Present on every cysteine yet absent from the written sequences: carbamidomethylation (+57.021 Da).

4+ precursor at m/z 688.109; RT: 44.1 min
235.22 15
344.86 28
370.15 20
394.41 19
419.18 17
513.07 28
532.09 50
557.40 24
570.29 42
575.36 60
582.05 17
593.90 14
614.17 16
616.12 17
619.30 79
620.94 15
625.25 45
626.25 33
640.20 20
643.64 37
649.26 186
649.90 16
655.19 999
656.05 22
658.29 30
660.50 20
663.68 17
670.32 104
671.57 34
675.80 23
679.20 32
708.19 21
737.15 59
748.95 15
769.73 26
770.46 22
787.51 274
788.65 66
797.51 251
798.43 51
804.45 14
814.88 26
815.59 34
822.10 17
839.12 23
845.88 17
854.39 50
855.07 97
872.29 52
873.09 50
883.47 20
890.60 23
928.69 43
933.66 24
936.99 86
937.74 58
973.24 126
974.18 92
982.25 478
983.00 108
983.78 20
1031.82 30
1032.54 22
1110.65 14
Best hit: HPVQLIVPSANPLSDAAAHSEVFGHR
Match probability: 0.90
Also possible: none
Bonds covered: 6 of 25; From protein: AB hydrolase-1 domain-containing protein (Tb07.15M23.630, Q57Y49); Location: 269-294; Protein's organism: Trypanosoma brucei; Order taken from the database: H1-L5, S9-A10, P12-R26
Matched peaks: b6²⁺ (344.86); b5-H2O (557.40); b5 (575.36); y19-H2O³⁺ or y12²⁺ (649.26); y19³⁺ (655.19); b6-H2O (670.32); b7-NH3 (770.46); b7 (787.51); b7+i (788.65); y15²⁺ (797.51); y16²⁺ (854.39); y18²⁺ (933.66); y19-H2O²⁺ (973.24); y19²⁺ (982.25)

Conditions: The sample originates from Trypanosoma brucei brucei TREU927. Sample details: strain: TREU927; material: affinity-purified mitoribosomal small subunit assembly intermediate. Proteolysis: trypsin. The peptides were measured on LTQ Orbitrap Elite. The fragment scans are low resolution (about ±0.5 m/z).